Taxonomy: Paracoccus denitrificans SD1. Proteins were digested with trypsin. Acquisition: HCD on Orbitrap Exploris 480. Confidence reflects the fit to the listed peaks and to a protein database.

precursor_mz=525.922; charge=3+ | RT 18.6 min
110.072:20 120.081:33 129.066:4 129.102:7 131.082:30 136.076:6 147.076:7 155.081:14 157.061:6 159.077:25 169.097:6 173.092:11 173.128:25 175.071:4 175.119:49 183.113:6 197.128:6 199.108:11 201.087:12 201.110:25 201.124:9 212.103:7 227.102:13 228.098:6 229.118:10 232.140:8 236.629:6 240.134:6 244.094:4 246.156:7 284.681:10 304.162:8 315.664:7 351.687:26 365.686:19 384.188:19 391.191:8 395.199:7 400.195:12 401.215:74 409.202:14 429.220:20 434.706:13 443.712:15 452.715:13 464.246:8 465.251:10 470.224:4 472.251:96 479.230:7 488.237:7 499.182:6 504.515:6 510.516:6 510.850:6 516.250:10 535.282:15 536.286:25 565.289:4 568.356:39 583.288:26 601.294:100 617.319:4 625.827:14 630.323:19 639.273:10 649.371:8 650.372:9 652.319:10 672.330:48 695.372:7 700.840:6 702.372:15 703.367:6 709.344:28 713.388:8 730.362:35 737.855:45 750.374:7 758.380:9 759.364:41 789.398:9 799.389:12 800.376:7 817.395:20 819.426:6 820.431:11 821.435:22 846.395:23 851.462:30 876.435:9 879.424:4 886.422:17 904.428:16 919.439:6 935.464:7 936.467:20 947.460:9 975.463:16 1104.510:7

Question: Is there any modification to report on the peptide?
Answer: No modification to report.

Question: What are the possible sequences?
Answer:
  TGNRPGFSSAEAPER (prob. 0.99)

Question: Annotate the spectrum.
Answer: {"y5": 601.294, "y4": 472.251, "y3": 401.215, "y1": 175.119, "y6": 672.330, "y14^2": 737.855, "y7": 759.364, "b7": 730.362, "imm(F)": 120.081, "a2": 131.082, "y13^2": 709.344, "y3^2": 201.110, "b2": 159.077, "y8": 846.395, "b4": 429.220, "b8": 817.395, "y3-NH3": 384.188, "b7^2": 365.686, "b9-H2O": 886.422, "b10": 975.463, "b9": 904.428, "a7": 702.372, "b9-H2O^2": 443.712, "b8^2": 409.202, "internal PG": 155.081, "internal PE": 227.102, "b9^2": 452.715, "b8-H2O": 799.389, "internal AE": 201.087, "b8-H2O^2": 400.195, "internal PE-CO": 199.108, "internal AE-CO": 173.092, "y12^2": 652.319, "a8": 789.398, "a9": 876.435, "y2": 304.162, "internal SS-CO": 147.076, "b10^2": 488.237, "b10-H2O^2": 479.230, "b11": 1104.510, "b8-NH3": 800.376, "y4^2": 236.629, "internal SS-H2O": 157.061, "internal AP": 169.097, "internal SS": 175.071, "b6-H2O": 565.289}

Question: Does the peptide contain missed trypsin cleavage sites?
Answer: There are none.

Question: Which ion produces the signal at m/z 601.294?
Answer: The signal at m/z 601.294 is annotated y5: the last 5 residues (EAPER), charge 1+.